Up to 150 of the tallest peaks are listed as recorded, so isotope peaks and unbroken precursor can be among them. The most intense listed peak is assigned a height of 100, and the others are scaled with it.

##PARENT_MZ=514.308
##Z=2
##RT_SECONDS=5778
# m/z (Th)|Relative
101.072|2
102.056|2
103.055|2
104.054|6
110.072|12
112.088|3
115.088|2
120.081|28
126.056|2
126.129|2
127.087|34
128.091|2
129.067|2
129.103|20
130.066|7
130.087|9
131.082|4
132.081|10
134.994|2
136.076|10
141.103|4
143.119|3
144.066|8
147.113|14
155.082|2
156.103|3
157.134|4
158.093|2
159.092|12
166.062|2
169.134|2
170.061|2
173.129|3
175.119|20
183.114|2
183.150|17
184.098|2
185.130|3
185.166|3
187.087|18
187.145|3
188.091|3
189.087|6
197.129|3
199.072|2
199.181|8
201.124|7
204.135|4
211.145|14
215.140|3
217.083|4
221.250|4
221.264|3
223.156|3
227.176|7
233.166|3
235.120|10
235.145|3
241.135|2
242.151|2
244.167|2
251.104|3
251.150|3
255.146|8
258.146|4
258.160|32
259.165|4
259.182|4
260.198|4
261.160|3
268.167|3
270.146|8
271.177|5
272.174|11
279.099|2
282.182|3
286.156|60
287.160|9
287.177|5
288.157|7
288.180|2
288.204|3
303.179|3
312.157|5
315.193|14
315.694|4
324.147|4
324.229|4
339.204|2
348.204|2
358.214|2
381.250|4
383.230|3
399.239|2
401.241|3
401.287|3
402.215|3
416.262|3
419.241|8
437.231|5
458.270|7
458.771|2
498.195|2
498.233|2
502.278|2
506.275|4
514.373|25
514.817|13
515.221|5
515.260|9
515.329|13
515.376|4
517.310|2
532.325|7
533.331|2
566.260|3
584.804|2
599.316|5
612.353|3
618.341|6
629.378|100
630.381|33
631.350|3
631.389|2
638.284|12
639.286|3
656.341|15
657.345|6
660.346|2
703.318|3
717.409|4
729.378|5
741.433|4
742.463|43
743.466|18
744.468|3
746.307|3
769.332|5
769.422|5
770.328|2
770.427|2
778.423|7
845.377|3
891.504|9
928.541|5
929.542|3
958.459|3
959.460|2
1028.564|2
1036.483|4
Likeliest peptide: VWLPLFPR 0.99
Modifications: none; Calculated monoisotopic mass: 1026.6015 Da; Bond coverage: 7 of 7; Protein: Guanine nucleotide exchange factor subunit RIC1 (RIC1, Q4ADV7); Location: 748-755; Protein's organism: Homo sapiens; Measured neutral mass: 1026.601 Da; Order not fixed by the main ion series: none
Identified fragments:
- immonium R-NH3, 112.088
- immonium F, 120.081
- y1-NH3, 158.093
- immonium W, 159.092
- y1, 175.119
- LP-CO internal, 183.150
- LP internal, 211.145
- LF-CO internal, 233.166
- y2-NH3, 255.146
- a2, 258.160
- a2 13C, 259.165
- LF internal, 261.160
- y2, 272.174
- b2, 286.156
- b2 13C, 287.160
- y5++, 315.193
- y5++ 13C, 315.694
- LPL internal, 324.229
- PLF internal, 358.214
- b3, 399.239
- y3-NH3, 402.215
- y3, 419.241
- y4, 532.325
- y4 13C, 533.331
- y5-NH3, 612.353
- y5, 629.378
- y5 13C, 630.381
- y5 13C2, 631.389
- y6, 742.463
- y6 13C, 743.466
- y6 13C2, 744.468
- y7, 928.541
- y7 13C, 929.542

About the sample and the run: Species: Homo sapiens. The sample: material: bladder tissue; method: LC-MS/MS, Q Exactive HF. Peptides were generated by digestion with trypsin. Spectra were acquired by HCD fragmentation.